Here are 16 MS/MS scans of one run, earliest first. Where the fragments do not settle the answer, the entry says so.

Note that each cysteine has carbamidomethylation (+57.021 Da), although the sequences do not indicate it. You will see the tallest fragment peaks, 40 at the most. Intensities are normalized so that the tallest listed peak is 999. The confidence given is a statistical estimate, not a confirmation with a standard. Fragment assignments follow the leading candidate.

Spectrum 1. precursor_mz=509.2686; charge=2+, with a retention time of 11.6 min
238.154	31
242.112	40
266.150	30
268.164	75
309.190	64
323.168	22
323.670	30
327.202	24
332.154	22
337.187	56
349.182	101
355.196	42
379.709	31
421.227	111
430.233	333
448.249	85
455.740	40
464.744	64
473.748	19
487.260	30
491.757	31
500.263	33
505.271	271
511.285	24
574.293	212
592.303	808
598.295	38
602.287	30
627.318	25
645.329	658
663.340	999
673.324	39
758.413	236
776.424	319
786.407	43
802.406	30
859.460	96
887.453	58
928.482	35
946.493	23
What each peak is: b3 (242.112); int T(-h2o)LA (268.164); y7-H2O^2 (323.168); a4 (327.202); y3-NH3 (332.154); b4-H2O (337.187); y3 (349.182); b4 (355.196); y8-H2O^2 (379.709); y9-H2O^2 (421.227); y9^2 (430.233); y4 (448.249); y10-H2O^2 (464.744); y10^2 (473.748); y5-H2O (487.260); precursor-H2O^2 (500.263); y5 (505.271); y6-H2O (574.293); y6 (592.303); y7-H2O (645.329); y7 (663.340); y8-H2O (758.413); y8 (776.424); y9 (859.460); y10-H2O (928.482); y10 (946.493)
Candidates:
1) AST(-h2o)LASGVSSR (0.50)
2) ASTLAS(-h2o)GVSSR (0.20)
3) something unlisted (0.30)
Measured neutral mass: 1016.523 Da

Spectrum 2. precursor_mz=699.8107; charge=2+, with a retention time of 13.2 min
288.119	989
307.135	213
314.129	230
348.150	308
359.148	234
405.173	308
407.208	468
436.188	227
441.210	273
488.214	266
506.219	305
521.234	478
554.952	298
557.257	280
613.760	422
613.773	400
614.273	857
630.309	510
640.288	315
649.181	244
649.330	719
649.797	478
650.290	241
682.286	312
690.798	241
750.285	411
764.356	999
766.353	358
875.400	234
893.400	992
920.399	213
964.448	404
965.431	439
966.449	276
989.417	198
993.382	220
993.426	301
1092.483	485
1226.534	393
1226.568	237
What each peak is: b3 (288.119); int ADFA (405.173); b5-H2O (488.214); b5 (506.219); y4 (521.234); y10^2 (613.773); y11-H2O^2 (640.288); y5 (649.330); precursor-H2O^2 (690.798); b7 (750.285); y6 (764.356); y7-H2O (875.400); y7 (893.400); y8 (964.448); b9 (993.426); b10 (1092.483); y10 (1226.534)
Candidates:
1) TADFAEDKDVCK (0.99)
Precursor error: -4.6 ppm
Measured neutral mass: 1397.607 Da

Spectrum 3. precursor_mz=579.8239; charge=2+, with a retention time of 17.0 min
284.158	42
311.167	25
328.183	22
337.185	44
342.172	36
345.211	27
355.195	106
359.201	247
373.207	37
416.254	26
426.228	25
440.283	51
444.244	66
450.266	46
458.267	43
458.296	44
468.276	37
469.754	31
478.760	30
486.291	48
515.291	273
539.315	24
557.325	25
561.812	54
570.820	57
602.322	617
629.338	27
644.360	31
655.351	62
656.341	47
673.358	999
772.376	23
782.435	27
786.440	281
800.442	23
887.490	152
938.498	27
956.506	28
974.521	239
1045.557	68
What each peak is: y5-H2O^2 (328.183); y5^2 (337.185); a4 (345.211); b4-H2O (355.195); b4 (373.207); y3 (416.254); y7^2 (444.244); a5 (458.296); b5-H2O (468.276); b5 (486.291); precursor-H2O^2 (570.820); y5-H2O (655.351); y5-NH3 (656.341); y5 (673.358); y6 (786.440); y7 (887.490)
Candidates:
1) ASITLQEQLR (0.70)
2) something unlisted (0.30)
Measured neutral mass: 1157.633 Da

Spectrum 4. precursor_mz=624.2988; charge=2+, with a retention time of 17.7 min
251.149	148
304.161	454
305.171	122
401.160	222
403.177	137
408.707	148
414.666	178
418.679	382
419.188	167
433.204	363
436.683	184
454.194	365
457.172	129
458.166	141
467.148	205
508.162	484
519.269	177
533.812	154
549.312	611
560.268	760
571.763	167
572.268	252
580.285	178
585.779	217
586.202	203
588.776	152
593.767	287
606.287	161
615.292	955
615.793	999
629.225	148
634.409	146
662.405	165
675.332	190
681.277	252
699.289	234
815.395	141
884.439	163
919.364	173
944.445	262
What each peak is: int HL (251.149); y2 (304.161); y6^2 (418.679); y3 (433.204); y7^2 (454.194); b6 (549.312); y9^2 (560.268); y4 (586.202); y10^2 (588.776); precursor-H2O^2 (615.292); precursor-NH3^2 (615.793); b7 (662.405); y5-H2O (681.277); y5 (699.289); b8 (815.395); b9 (944.445)
Candidates:
1) AGVLAHLEEER plus an aluminium ion in place of three protons (+23.958 Da), site not determined (0.90)
Measured neutral mass: 1246.583 Da

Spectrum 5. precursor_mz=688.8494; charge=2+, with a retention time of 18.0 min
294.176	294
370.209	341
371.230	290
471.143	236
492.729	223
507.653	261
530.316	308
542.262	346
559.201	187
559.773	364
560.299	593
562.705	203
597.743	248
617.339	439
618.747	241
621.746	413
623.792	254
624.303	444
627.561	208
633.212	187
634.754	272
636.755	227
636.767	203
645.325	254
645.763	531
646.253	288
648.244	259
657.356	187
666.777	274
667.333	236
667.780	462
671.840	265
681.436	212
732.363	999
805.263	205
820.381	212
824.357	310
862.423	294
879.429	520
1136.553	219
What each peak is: y2 (294.176); b3 (370.209); b8^2 (492.729); y4 (530.316); b9^2 (542.262); y9-NH3^2 (559.773); y5 (617.339); y10-NH3^2 (623.792); b5 (645.325); y6 (732.363); y7-NH3 (862.423); y7 (879.429)
Candidates:
1) LQQQFN(deam)SHVFK (0.99)
Precursor error: -3.1 ppm
Measured neutral mass: 1375.684 Da

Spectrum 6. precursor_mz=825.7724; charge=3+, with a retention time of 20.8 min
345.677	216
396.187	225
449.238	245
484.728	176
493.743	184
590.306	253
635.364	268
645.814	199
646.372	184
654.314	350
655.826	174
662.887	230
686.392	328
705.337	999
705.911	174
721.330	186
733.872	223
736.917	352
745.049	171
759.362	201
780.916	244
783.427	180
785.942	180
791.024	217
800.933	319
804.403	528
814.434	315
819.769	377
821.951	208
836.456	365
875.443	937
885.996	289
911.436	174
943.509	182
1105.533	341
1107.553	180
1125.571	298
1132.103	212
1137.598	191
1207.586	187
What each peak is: y10-H2O^2 (493.743); y6 (590.306); b12^2 (635.364); y13-NH3^2 (645.814); y13^2 (654.314); y7 (705.337); b15^2 (800.933); y8 (804.403); precursor-H2O^3 (819.769); b16^2 (836.456); y9 (875.443); b17^2 (885.996); b18^2 (943.509); y11 (1105.533)
Candidates:
1) LILN(deam)GKTLKGETTTEAVDAATAEK (0.75)
2) something unlisted (0.25)
Measured neutral mass: 2474.295 Da

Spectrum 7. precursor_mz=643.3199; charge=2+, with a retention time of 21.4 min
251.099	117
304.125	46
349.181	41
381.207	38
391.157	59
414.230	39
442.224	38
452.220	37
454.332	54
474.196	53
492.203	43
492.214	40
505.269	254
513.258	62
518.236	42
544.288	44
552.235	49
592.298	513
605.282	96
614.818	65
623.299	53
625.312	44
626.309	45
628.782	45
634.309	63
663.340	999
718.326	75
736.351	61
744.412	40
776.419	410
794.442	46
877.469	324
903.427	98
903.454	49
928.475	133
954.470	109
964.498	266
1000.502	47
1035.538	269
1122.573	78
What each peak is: b2 (251.099); b3-H2O (304.125); y3 (349.181); b4-H2O (391.157); b5-H2O (492.203); y5 (505.269); y6 (592.298); b6-H2O (605.282); b6 (623.299); precursor-H2O^2 (634.309); y7 (663.340); y8 (776.419); y9 (877.469); y10 (964.498); y11 (1035.538); y12 (1122.573)
Candidates:
1) YSASTLASGVSSR (0.99)
Precursor error: -4.5 ppm
Measured neutral mass: 1284.625 Da

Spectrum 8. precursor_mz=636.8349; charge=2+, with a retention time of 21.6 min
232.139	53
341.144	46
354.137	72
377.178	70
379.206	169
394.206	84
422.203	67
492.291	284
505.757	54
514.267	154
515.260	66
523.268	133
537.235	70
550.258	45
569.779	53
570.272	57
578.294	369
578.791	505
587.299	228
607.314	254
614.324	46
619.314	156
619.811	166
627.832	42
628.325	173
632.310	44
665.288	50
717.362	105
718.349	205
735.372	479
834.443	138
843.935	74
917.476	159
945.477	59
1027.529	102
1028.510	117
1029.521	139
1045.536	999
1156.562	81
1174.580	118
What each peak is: y2 (232.139); y3 (379.206); b4-NH3 (422.203); y4 (492.291); y9-H2O^2 (514.267); y9^2 (523.268); y10-H2O^2 (578.294); y10-NH3^2 (578.791); y10^2 (587.299); y5 (607.314); precursor-H2O^2 (627.832); precursor-NH3^2 (628.325); y6-H2O (717.362); y6-NH3 (718.349); y6 (735.372); y7 (834.443); y8 (917.476); y9-H2O (1027.529); y9-NH3 (1028.510); y9-NH3+i (1029.521); y9 (1045.536); y10-NH3 (1156.562)
Candidates:
1) VQQT(-h2o)VQDLFGR (0.90)
Precursor error: -5.5 ppm
Measured neutral mass: 1271.655 Da

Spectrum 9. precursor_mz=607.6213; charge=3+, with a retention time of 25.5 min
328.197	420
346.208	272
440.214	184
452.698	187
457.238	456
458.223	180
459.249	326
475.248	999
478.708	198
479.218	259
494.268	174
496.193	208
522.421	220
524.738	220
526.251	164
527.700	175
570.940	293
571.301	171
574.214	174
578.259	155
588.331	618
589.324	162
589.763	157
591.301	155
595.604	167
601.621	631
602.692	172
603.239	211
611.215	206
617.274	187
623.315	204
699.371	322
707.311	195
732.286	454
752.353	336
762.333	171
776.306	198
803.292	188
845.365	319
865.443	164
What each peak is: y3-H2O (328.197); y3 (346.208); y4-H2O (457.238); y4-NH3 (458.223); y4 (475.248); y8^2 (478.708); b5 (494.268); y9-H2O^2 (526.251); y5-NH3 (571.301); y5 (588.331); precursor-H2O^3 (601.621); b11^2 (617.274); b6 (623.315); y6-NH3 (699.371); b7 (752.353); b8 (865.443)
Candidates:
1) HATALEELSEQLEQAK and an aluminium ion in place of three protons (+23.958 Da), position not fixed by the fragments (0.40)
2) something unlisted (0.60)
Measured neutral mass: 1819.842 Da

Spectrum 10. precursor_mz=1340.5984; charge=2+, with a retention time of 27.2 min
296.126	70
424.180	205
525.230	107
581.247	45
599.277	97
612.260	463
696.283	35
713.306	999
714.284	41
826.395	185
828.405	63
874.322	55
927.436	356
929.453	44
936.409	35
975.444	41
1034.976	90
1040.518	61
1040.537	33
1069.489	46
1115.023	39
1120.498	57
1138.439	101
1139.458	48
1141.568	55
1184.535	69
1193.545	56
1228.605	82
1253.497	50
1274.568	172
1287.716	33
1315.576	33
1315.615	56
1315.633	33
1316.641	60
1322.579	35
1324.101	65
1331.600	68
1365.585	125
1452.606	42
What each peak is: y2 (296.126); y3 (424.180); y4 (525.230); b6 (599.277); y5 (612.260); b7-H2O (696.283); y6 (713.306); y7 (826.395); b8 (874.322); y8 (927.436); y9 (1040.518); b10 (1138.439); y10 (1141.568); y11 (1228.605); y12 (1315.633); precursor-H2O^2 (1331.600); b12 (1365.585); b13 (1452.606)
Candidates:
1) TPQNSADCTYNLSSTLTLTSTQYN (0.99)
Precursor error: -5.5 ppm
Measured neutral mass: 2679.182 Da

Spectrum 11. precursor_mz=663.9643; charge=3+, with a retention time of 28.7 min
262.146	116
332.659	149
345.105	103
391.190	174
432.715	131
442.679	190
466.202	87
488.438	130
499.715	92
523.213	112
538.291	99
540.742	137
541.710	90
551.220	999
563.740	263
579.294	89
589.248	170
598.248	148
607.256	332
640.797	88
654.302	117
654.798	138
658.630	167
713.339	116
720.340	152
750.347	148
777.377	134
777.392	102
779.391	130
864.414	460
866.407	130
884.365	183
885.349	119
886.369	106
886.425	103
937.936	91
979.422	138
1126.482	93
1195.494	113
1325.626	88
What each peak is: y2 (262.146); y5^2 (332.659); b3 (345.105); y3 (391.190); y7^2 (432.715); b8^2 (442.679); y4 (551.220); b10^2 (563.740); b11-H2O^2 (598.248); b11^2 (607.256); y11-NH3^2 (654.302); b12-H2O^2 (654.798); b13^2 (720.340); y6 (777.392); y7 (864.414); b8 (884.365); y16^2 (937.936); b9-H2O (979.422); b10 (1126.482); b11-H2O (1195.494)
Candidates:
1) N(deam)NDALHMSLESLICESR (0.95)
Precursor error: -11.1 ppm
Measured neutral mass: 1988.871 Da

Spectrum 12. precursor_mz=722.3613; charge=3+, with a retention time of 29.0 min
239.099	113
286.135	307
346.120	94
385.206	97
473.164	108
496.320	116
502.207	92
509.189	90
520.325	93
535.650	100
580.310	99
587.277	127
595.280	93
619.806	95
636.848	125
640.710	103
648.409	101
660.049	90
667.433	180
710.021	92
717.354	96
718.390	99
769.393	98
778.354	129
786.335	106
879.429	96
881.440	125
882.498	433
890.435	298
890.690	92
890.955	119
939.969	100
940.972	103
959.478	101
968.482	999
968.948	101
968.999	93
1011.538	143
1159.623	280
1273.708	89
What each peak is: b3 (286.135); int DET (346.120); b4 (385.206); y4 (496.320); y8 (882.498); y15^2 (890.435); y16^2 (939.969); y17-H2O^2 (959.478); y17^2 (968.482); y9 (1011.538)
Candidates:
1) DIGVDETYLFESEGLVLHK picked at isotope +1 (0.90)
Measured neutral mass: 2164.062 Da (M+1 peak)

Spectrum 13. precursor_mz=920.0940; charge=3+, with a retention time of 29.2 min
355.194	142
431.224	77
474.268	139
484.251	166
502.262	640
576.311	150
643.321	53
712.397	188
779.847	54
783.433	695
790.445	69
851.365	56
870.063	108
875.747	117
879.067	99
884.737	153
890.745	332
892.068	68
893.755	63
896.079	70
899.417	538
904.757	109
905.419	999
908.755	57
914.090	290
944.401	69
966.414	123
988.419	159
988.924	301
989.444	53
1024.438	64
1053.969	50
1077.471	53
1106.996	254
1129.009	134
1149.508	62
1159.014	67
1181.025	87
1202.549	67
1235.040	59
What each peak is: b4 (355.194); int PSVF (431.224); a5 (474.268); b5-H2O (484.251); b5 (502.262); y5 (576.311); b7 (712.397); b8 (783.433); y7 (790.445); y16-NH3^2 (851.365); precursor-H2O^3 (914.090); y18^2 (988.419); y18^2+i (988.924); y21^2 (1129.009); y22^2 (1202.549)
Candidates:
1) APSVFPLAPCCGDTPSSTVTLGCLVK plus an aluminium ion in place of three protons (+23.958 Da), site not determined (0.40)
2) something unlisted (0.60)
Measured neutral mass: 2757.260 Da

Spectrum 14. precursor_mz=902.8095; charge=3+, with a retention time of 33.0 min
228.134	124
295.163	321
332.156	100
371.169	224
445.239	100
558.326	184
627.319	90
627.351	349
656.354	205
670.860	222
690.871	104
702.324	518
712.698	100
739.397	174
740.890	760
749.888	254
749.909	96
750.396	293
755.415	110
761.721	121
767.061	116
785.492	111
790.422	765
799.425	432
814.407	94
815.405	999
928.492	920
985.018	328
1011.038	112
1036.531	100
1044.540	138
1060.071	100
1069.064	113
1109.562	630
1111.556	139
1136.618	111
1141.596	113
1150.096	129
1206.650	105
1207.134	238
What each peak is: b2 (228.134); y2 (295.163); int PAY (332.156); int PCL (371.169); int LPAY (445.239); int PAYIL (558.326); b11^2 (627.351); b6 (656.354); b12^2 (670.860); b13-NH3^2 (690.871); int PCLPAY (702.324); y6 (739.397); b14-H2O^2 (740.890); b14^2 (749.909); b15-H2O^2 (790.422); b15^2 (799.425); y9 (1109.562); b21-NH3^2 (1141.596); b21^2 (1150.096); b22^2 (1206.650)
Candidates:
1) NLVTDLKPQMLSGTVPCLPAYILY (0.90)
Precursor error: -3.9 ppm
Measured neutral mass: 2705.407 Da

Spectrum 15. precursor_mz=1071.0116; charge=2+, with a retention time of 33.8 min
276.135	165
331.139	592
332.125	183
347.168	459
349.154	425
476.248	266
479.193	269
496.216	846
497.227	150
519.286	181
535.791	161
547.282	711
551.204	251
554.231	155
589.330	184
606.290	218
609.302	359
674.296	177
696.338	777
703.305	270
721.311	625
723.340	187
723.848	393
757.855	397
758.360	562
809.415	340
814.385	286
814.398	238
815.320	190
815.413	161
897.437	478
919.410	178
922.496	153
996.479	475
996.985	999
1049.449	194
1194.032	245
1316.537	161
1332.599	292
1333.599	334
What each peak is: y3-H2O (331.139); y3-NH3 (332.125); int FQA (347.168); y3 (349.154); int SLFQ (476.248); y4-NH3 (479.193); y4 (496.216); b6 (606.290); y5 (609.302); y6 (696.338); b7-H2O (703.305); b7 (721.311); y7 (809.415); y8 (922.496); b13 (1332.599); b13+i (1333.599)
Candidates:
1) AVTGYNDPETGNIISLFQAM (0.90)
Precursor error: -2.8 ppm
Measured neutral mass: 2140.009 Da

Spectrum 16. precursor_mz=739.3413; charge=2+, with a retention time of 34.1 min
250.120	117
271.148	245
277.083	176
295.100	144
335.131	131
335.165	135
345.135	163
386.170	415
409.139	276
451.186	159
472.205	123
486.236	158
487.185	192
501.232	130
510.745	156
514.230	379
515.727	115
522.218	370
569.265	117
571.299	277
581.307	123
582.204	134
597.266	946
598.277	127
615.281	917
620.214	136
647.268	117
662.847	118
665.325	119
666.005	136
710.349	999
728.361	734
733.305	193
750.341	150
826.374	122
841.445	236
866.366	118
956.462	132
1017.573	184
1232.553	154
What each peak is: b2 (271.148); y2-H2O (277.083); y2 (295.100); b3 (386.170); y3 (409.139); int DLNE (472.205); a4 (486.236); b4 (514.230); y4 (522.218); b5-H2O (597.266); b5 (615.281); y5-NH3 (620.214); b6-H2O (710.349); b6 (728.361); y6-NH3 (733.305); y6 (750.341); b7 (841.445); b8 (956.462)
Candidates:
1) (+26)-MLDQTLLDLNEM(ox) (0.90)
Precursor error: -10.8 ppm
Measured neutral mass: 1476.668 Da

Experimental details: The sample was sourced from Homo sapiens. Experimental condition: strain: NCI-H295R; treatment: control IgG pull-down; extract: immunoprecipitation. Protein cleavage by trypsin. These spectra were measured on Bruker Daltonics timsTOF series.